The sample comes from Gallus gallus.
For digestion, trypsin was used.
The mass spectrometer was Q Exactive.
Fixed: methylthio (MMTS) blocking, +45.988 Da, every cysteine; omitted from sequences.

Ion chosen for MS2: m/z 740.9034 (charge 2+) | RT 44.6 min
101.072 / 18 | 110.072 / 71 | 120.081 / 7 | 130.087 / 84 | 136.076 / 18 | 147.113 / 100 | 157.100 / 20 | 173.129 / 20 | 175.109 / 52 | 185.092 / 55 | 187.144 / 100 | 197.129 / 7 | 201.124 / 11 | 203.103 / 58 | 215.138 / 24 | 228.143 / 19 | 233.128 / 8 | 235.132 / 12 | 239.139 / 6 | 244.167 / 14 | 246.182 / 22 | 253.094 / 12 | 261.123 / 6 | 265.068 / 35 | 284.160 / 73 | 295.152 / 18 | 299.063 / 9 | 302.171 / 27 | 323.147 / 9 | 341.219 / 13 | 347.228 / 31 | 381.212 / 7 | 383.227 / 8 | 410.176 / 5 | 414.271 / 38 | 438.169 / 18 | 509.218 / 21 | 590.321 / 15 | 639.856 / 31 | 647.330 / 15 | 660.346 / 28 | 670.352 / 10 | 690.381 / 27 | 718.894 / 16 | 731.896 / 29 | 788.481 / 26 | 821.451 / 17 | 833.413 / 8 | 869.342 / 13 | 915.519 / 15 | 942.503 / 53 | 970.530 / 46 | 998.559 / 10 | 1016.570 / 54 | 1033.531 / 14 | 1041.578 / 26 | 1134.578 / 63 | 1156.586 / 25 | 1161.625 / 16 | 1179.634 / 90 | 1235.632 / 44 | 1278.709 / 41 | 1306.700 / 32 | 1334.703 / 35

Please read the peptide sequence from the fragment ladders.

Precursor: m/z 740.9034; charge: 2+; neutral mass: 1479.792 Da.

y ladder from the C-terminus, baseline water + proton = 19.018:
y1 147.113: +128.095 = K
y2 246.182: +99.069 = V
y3 347.228: +101.046 = T
y? 915.519: +568.291 = an unread stretch
y? 1016.570: +101.051 = T
y? 1179.634: +163.064 = Y
y? 1278.709: +99.075 = V
Delta (MH+ - last y): 202.09 = a gap, perhaps A + M, or T + T

b ladder from the N-terminus, baseline proton = 1.007:
b2 203.103: +202.096 = a gap, perhaps A + M, or T + T
b3 302.171: +99.068 = V
b? 821.451: +519.280 = an unread stretch
b? 1134.578: +313.127 = an unread stretch
b? 1235.632: +101.054 = T
b? 1334.703: +99.071 = V
Step from the last b ion to MH+ less water: 128.09 = K

b 821.451 plus y 915.519 differs from the neutral mass plus two protons by 255.16 = a gap, perhaps R + V

That gives [202.096]VYT[255.16][313.127]TVK; these steps do not settle the rest.

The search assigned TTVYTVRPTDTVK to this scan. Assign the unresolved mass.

Gap 202.096 -> TT (202.095)
Gap 255.16 -> VR (255.170)
Gap 313.127 -> PTD (313.127)
Calculated mass 1479.793 Da; observed 1479.792 Da.

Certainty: 0.99
Fragment matches: y1 = 147.11, y2 = 246.18, y3 = 347.23, y8 = 915.52, y9 = 1016.57, y10 = 1179.63, y10++ = 590.32, y11 = 1278.71, y11++ = 639.86, y12++ = 690.38, b2 = 203.10, b3 = 302.17, b7 = 821.45, b10 = 1134.58, b11 = 1235.63, b12 = 1334.70, y1-NH3 = 130.09, y9-H2O = 998.56, y10-H2O = 1161.63, b2-H2O = 185.09, b3-H2O = 284.16, a2 = 175.11, a12 = 1306.70, p-H2O++ = 731.90, TV-CO internal = 173.13, TV internal = 201.12, Imm-Y = 136.08